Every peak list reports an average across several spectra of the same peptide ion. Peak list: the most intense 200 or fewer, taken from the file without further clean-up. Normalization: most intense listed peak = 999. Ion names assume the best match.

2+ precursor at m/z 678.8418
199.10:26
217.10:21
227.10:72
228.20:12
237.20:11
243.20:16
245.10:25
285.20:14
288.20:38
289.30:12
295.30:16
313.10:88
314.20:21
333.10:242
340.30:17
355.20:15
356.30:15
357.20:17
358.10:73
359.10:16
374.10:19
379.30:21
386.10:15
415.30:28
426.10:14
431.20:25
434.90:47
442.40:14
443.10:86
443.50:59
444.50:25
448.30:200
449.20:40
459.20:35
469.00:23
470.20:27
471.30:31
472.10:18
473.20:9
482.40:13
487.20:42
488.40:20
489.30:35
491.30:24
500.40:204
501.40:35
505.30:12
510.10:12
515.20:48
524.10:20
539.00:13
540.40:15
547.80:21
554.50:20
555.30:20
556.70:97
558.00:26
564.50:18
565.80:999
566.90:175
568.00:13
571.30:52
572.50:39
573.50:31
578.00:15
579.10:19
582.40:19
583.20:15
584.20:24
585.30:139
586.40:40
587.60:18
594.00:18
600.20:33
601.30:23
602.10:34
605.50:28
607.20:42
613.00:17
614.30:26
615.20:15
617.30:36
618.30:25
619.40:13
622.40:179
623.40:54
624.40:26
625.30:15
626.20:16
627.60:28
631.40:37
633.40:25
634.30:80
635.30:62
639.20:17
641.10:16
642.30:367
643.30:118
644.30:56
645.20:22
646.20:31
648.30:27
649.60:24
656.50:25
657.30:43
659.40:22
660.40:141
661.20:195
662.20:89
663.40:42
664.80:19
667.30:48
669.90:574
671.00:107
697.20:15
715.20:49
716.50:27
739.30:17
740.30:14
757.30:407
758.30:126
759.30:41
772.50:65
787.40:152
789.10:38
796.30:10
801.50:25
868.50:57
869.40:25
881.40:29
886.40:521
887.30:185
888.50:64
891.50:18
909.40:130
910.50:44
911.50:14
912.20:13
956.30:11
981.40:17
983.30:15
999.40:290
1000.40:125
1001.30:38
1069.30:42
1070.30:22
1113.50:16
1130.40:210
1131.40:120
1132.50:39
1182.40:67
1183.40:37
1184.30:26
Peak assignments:
| m/z | ion |
|---|---|
| 288.20 | y2 |
| 448.30 | y3 |
| 585.30 | y4 |
| 642.30 | y5 |
| 757.30 | y6 |
| 886.40 | y7 |
| 999.40 | y8 |
| 500.40 | y8 2+ |
| 1130.40 | y9 |
| 565.80 | y9 2+ |
| 622.40 | y10 2+ |
| 227.10 | b2 |
| 358.10 | b3 |
| 471.30 | b4 |
| 772.50 | b7 |
| 909.40 | b8 |
| 431.20 | y3-NH3 |
| 556.70 | y9-H2O 2+ |
| 199.10 | a2 |
| 881.40 | a8 |
| 669.90 | precursor-H2O 2+ |
| 359.10 | b3 iso1 |
| 449.20 | y3 iso1 |
| 586.40 | y4 iso1 |
| 643.30 | y5 iso1 |
| 758.30 | y6 iso1 |
| 887.30 | y7 iso1 |
| 910.50 | b8 iso1 |
| 1000.40 | y8 iso1 |
| 1131.40 | y9 iso1 |
Peptide: LLMLEDGHC(cam)LR
Certainty: very high, 99%
Matched intensity: 56% | Source protein: DNA-binding transcriptional dual regulator OxyR (oxyR, P0ACQ4) | Location: 191-201 | Residues whose order the peaks leave open: L10-R11

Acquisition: Taxonomy: Escherichia coli. The technique used to fragment the peptides was CID. Fragment m/z values are accurate only to about 0.5.